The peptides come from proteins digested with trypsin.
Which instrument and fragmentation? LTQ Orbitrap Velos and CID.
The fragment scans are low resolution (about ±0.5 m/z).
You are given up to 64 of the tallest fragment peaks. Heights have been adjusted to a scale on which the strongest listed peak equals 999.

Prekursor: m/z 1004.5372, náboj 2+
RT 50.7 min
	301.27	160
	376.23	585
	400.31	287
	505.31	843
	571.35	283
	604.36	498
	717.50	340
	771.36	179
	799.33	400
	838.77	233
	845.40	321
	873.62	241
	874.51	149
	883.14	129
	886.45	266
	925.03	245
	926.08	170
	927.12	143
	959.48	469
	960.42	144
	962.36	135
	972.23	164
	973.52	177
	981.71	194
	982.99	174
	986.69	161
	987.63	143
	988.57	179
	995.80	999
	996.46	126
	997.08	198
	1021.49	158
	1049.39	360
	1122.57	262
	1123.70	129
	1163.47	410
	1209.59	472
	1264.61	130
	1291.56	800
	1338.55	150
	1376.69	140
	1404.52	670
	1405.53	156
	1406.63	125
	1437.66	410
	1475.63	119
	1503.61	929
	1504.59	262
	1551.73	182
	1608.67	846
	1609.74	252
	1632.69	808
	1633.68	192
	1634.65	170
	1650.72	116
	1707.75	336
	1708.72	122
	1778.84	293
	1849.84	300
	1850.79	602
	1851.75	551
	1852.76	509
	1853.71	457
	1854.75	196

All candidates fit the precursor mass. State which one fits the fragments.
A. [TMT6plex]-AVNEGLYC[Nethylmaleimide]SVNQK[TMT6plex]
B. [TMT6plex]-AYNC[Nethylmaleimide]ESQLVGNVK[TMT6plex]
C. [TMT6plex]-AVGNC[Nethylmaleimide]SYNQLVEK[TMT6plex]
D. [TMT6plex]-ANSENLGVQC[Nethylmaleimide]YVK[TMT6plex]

Candidate C: [TMT6plex]-AVGNC[Nethylmaleimide]SYNQLVEK[TMT6plex]. Matching b and y ions: 9 for A, 5 for B, 23 for C and 4 for D.

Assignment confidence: 0.99
Ions assigned: y1 at 376.23; y2 at 505.31; y3 at 604.36; y4 at 717.50; y5 at 845.40; y6 at 959.48; y7 at 1122.57; y8 at 1209.59; y9 at 1437.66; y10 at 1551.73; y11 at 1608.67; y12 at 1707.75; b1 at 301.27; b2 at 400.31; b4 at 571.35; b5 at 799.33; b6 at 886.45; b7 at 1049.39; b8 at 1163.47; b9 at 1291.56; b10 at 1404.52; b11 at 1503.61; b12 at 1632.69; a5 at 771.36; a11 at 1475.63; p-H2O++ at 995.80; p-NH3++ at 996.46; y6 isotope at 960.42; y7 isotope at 1123.70; b10 isotope at 1405.53; b11 isotope at 1504.59; y11 isotope at 1609.74; b12 isotope at 1633.68; y12 isotope at 1708.72